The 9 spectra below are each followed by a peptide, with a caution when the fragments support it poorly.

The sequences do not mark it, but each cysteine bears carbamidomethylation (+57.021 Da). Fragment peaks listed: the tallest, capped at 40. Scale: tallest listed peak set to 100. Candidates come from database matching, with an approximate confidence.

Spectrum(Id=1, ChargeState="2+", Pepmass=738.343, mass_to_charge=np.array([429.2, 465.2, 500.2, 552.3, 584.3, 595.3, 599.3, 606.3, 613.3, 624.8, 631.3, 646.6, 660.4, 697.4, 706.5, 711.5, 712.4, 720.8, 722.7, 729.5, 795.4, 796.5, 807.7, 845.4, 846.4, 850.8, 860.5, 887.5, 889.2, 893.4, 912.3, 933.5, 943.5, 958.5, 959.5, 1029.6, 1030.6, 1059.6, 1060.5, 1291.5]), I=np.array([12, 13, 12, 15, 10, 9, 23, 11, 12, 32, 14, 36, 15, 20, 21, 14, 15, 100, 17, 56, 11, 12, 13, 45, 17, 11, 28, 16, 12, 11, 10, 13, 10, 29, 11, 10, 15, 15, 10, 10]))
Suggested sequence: AIGDGEDEM[+15.9949]LFTR[+6.0201] (less likely)
Peak assignments: y3+ (429.2), y11++ (646.6), p-H2O++ (729.5), y7+ (933.5), y11+ (1291.5)

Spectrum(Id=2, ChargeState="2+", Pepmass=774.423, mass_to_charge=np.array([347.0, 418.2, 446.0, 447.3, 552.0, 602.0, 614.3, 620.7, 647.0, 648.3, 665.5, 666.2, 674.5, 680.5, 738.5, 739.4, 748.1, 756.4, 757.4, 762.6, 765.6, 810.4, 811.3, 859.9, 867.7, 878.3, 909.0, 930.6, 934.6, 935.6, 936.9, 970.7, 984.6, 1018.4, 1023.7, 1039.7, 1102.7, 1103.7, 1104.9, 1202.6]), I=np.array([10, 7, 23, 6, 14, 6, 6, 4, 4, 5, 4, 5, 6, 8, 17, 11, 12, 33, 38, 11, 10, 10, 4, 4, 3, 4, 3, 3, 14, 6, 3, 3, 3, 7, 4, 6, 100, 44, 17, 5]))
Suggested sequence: MSQVPAPVPLM[+15.9949]SLR[+6.0201] (more likely than not)
Peak assignments: b3+ (347.0), a4+ (418.2), b4+ (446.0), y10++ (552.0), b6+ (614.3), y12++ (665.5), y6+ (738.5), p-H2O++ (765.6), b8+ (810.4), b8+ 13C (811.3), y8+ (934.6), y8+ 13C (935.6), y10+ (1102.7), y10+ 13C (1103.7)

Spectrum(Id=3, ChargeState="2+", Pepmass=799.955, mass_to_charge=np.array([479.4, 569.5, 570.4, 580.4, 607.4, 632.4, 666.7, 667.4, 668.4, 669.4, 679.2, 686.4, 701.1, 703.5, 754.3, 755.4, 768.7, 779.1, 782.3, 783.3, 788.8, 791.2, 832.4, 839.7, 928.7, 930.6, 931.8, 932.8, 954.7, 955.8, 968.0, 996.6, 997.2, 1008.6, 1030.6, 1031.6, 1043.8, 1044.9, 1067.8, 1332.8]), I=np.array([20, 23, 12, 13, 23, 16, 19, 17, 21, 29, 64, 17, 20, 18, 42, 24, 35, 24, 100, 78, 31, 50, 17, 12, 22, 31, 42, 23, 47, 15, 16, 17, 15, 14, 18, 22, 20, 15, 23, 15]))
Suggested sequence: GQQELLYVVPFVAK[+8.0142] (about even)
Peak assignments: y5+ (569.5), y6+ (668.4), b6+ (669.4), p-H2O++ (791.2), b7+ (832.4), y8+ (930.6), b8+ (931.8), b8+ 13C (932.8), b9+ (1030.6), y9+ (1043.8), y9+ 13C (1044.9)

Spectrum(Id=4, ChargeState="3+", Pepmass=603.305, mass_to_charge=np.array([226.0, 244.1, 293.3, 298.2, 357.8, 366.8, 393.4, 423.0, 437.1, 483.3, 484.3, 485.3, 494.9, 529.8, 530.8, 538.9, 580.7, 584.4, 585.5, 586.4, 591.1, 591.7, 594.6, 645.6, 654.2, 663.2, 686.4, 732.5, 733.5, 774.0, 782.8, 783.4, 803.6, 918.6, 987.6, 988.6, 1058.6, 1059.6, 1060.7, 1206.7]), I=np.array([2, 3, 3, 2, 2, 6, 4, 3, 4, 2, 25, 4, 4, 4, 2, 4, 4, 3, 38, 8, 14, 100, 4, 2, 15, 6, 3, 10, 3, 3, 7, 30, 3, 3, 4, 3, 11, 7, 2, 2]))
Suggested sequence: ENPIHIWDAFTGELR[+10.0083] (almost certain)
Chemical formula: C76[13C]6H120N18[15N]4O24
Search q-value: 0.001
Peak assignments: b2+ (244.1), y5++ (293.3), y2+ (298.2), y6++ (366.8), y4+ (484.3), y4+ 13C (485.3), b9++ (538.9), y5+ (585.5), y5+ 13C (586.4), b5+ (591.7), b11-H2O++ (654.2), b11++ (663.2), b6-H2O+ (686.4), y6+ (732.5), y6+ 13C (733.5), y13-H2O++ (774.0), y8+ (918.6), b9-H2O+ (1058.6), b9-H2O+ 13C (1059.6)

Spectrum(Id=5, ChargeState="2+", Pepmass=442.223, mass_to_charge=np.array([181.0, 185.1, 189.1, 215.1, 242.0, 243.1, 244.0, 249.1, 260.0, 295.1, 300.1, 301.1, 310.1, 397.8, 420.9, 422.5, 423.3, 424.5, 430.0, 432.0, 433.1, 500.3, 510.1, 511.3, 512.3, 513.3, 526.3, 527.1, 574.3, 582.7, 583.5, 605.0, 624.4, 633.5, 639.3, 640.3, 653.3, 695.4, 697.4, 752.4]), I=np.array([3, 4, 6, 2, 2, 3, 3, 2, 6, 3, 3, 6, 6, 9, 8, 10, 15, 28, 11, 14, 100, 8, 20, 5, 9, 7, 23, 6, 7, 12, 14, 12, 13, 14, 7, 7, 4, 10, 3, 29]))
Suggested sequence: MGANSLER[+6.0201] (almost certain)
Chemical formula: C28[13C]6H60N12O13S
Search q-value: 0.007
Peak assignments: y1+ (181.0), b2+ (189.1), b3-H2O+ (242.0), b3-NH3+ (243.1), b3+ (260.0), y2+ (310.1), y3+ (423.3), p-H2O++ (433.1), b6+ (574.3), y5+ (624.4), y6+ (695.4), y7+ (752.4)

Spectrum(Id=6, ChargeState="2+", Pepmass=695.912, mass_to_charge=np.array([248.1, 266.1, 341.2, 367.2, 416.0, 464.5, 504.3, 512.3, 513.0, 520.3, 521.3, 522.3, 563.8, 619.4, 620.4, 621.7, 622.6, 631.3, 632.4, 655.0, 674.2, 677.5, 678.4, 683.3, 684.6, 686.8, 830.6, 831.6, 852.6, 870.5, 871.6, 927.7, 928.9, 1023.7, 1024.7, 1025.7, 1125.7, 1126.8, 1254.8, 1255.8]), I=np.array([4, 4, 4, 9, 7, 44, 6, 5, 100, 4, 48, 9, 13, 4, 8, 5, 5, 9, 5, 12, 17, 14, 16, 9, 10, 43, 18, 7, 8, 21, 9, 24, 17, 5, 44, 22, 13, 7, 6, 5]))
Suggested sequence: K[+8.0142]ETPPPLVPPAAR[+10.0083] (almost certain)
Chemical formula: C51[13C]12H105N11[15N]6O17
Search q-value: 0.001
Peak assignments: b2-H2O+ (248.1), b2+ (266.1), b3+ (367.2), y8++ (416.0), y9++ or b4+ (464.5), y5-NH3+ (504.3), y10++ (513.0), y5+ (521.3), y5+ 13C (522.3), y11++ (563.8), y6+ (620.4), p-H2O++ (686.8), y8+ (830.6), y8+ 13C (831.6), b8-H2O+ (852.6), b8+ (870.5), b8+ 13C (871.6), y9+ (927.7), y9+ 13C (928.9), y10+ (1024.7), y10+ 13C (1025.7), y11+ (1125.7), y11+ 13C (1126.8), y12+ (1254.8), y12+ 13C (1255.8)

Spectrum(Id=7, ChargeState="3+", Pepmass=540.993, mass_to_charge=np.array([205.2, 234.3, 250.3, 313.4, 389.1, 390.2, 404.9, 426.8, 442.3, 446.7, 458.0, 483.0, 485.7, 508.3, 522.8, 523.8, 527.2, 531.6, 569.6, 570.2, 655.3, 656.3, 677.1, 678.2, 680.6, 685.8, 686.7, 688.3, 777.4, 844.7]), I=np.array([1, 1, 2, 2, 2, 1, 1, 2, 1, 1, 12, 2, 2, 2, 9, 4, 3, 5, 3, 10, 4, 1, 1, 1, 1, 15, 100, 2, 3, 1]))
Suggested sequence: IK[+8.0142]PK[+8.0142]PQK[+8.0142]PTHEQR[+10.0083] (almost certain)
Chemical formula: C46[13C]24H119N13[15N]10O19
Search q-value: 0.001
Peak assignments: y6++ (389.1), y9++ (570.2), b11++ (655.3), y11++ (686.7), y6+ (777.4), b7+ (844.7)

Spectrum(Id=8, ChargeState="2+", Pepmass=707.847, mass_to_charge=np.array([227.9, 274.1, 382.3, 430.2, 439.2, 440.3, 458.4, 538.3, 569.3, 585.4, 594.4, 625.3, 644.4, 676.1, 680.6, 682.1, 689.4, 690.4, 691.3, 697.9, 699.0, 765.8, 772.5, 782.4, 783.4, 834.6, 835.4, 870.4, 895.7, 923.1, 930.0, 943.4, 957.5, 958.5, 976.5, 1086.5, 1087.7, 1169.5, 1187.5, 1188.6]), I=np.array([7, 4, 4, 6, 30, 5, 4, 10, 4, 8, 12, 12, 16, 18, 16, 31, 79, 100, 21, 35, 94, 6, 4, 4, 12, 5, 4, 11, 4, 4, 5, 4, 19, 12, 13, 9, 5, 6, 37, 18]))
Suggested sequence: VQTESSTGSVGSNR[+6.0201] (almost certain)
Chemical formula: C48[13C]6H93N19O25
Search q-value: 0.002
Peak assignments: y3+ (382.3), a4+ (430.2), y4+ (439.2), b4+ (458.4), y5+ (538.3), y12-H2O++ (585.4), y12++ (594.4), y6+ (625.3), p-H2O++ (699.0), b8-H2O+ (772.5), y8+ (783.4), y9+ (870.4), y10+ (957.5), y10+ 13C (958.5), b10+ (976.5), y11+ (1086.5), y12-H2O+ (1169.5), y12+ (1187.5), y12+ 13C (1188.6)

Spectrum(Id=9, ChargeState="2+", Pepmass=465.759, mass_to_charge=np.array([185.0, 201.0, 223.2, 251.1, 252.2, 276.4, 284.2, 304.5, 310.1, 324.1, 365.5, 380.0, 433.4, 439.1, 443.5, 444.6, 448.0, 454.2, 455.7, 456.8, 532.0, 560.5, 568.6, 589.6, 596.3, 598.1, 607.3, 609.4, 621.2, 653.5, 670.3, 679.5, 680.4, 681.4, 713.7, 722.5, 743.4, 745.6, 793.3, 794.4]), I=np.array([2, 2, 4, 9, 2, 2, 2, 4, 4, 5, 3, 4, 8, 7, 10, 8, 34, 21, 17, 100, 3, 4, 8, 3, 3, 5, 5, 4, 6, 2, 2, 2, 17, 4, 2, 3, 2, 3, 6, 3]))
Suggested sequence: HLAAVEER[+6.0201] (almost certain)
Chemical formula: C33[13C]6H65N13O13
Peak assignments: a2+ (223.2), b2+ (251.1), y2+ (310.1), y3+ (439.1), p-H2O++ (456.8), b6+ (621.2), y6+ (680.4), y6+ 13C (681.4), y7+ (793.3), y7+ 13C (794.4)

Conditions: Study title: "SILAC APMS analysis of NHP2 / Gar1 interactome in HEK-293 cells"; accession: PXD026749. The sample was obtained from Homo sapiens. Affinity purification coupled to triple SILAC quantification was used to map the interactomes of the box H/ACA RNP core proteins NHP2 and GAR1 in human cells, to identify assembly intermediates and associated factors. GFP-tagged baits were induced for 3 h in stable cell lines, and GFP-Trap immunoprecipitates from differently labelled control and bait cells were pooled and analysed together. Proteolysis was carried out with trypsin. These spectra were measured on LTQ Orbitrap Elite. Fragments were measured at unit resolution, so match them within 0.5 m/z.